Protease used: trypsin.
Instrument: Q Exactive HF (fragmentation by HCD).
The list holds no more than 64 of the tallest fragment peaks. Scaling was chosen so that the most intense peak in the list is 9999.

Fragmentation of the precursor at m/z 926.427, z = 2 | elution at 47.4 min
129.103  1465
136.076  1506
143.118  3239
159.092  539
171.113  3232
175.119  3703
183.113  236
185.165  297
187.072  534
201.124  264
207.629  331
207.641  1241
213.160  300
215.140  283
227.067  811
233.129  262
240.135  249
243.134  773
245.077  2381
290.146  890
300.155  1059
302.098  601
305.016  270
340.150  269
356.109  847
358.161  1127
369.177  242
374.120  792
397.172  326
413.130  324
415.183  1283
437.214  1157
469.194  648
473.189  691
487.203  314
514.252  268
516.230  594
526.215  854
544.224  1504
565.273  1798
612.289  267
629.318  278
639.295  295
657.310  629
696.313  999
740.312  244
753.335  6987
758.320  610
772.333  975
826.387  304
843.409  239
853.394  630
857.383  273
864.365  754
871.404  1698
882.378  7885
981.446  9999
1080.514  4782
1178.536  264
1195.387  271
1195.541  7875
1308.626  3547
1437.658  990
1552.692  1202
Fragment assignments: y1 175.119; y2 290.146; y3 437.214; y4 565.273; y5 696.313; y6 753.335; y7 882.378; y8 981.446; y9 1080.514; y10 1195.541; y11 1308.626; y12 1437.658; y13 1552.692; b2 171.113; b3 300.155; b4 415.183; b5 544.224; b6 657.310; b7 772.333; b8 871.404; y7-H2O 864.365; b4-H2O 397.172; b5-H2O 526.215; b6-H2O 639.295; b8-H2O 853.394; a2 143.118; a5 516.230; a6 629.318; a8 843.409; internal-EG 187.072; internal-LE-CO 215.140; internal-ED-H2O 227.067; internal-LE 243.134; internal-ED 245.077; internal-LED-H2O 340.150; internal-EDE-H2O 356.109; internal-LED 358.161; internal-EDE 374.120; internal-DELD 473.189; internal-LEDE 487.203
Likeliest peptide: GLEDELDVVEGMQFDR - 99%
Modifications: none | Calculated monoisotopic mass: 1850.8356 Da | Share of listed intensity explained: 87% | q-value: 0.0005